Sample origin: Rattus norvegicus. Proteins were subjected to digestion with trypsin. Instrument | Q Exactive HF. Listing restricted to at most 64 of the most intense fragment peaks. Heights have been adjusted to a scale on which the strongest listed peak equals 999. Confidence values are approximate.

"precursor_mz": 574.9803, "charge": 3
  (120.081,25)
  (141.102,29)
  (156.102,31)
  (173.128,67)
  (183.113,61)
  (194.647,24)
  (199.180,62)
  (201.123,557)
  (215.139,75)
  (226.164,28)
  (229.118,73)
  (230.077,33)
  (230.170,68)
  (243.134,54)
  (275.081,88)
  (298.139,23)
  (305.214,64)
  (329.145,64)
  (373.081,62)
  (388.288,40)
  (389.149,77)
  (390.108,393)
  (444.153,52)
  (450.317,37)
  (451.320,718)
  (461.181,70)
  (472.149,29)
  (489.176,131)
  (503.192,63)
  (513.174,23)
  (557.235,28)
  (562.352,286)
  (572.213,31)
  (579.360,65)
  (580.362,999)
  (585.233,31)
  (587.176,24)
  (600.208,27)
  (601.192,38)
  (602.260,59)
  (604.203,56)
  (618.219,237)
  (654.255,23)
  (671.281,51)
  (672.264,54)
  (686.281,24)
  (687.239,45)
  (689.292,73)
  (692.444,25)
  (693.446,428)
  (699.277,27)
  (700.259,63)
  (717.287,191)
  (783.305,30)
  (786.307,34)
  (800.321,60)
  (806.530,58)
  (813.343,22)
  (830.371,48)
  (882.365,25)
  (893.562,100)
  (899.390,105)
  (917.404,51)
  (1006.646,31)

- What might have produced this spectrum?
  * DIC(cam)NDVLSLLEK(tmtpro) [very strong, 99%]

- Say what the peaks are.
  580.362 -> y2, 451.320 -> y1, 201.123 -> a2, 693.446 -> y3, 390.108 -> internal C(cam)ND, 562.352 -> y2-H2O, 618.219 -> b5, 717.287 -> b6, 489.176 -> internal C(cam)NDV, 899.390 -> b8-H2O, 893.562 -> y5, 275.081 -> internal C(cam)N, 389.149 -> b3, 215.139 -> internal LE-CO, 229.118 -> b2, 689.292 -> a6, 305.214 -> cleaved tag, 329.145 -> internal NDV, 503.192 -> b4, 700.259 -> b6-NH3, 806.530 -> y4, 243.134 -> internal LE, 917.404 -> b8, 830.371 -> b7, 601.192 -> b5-NH3, 230.077 -> internal ND, 1006.646 -> y6, 226.164 -> y1²⁺, 699.277 -> b6-H2O, 600.208 -> b5-H2O, 813.343 -> b7-NH3

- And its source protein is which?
  14-3-3 protein zeta/delta (Ywhaz, P63102), residues 92 to 103.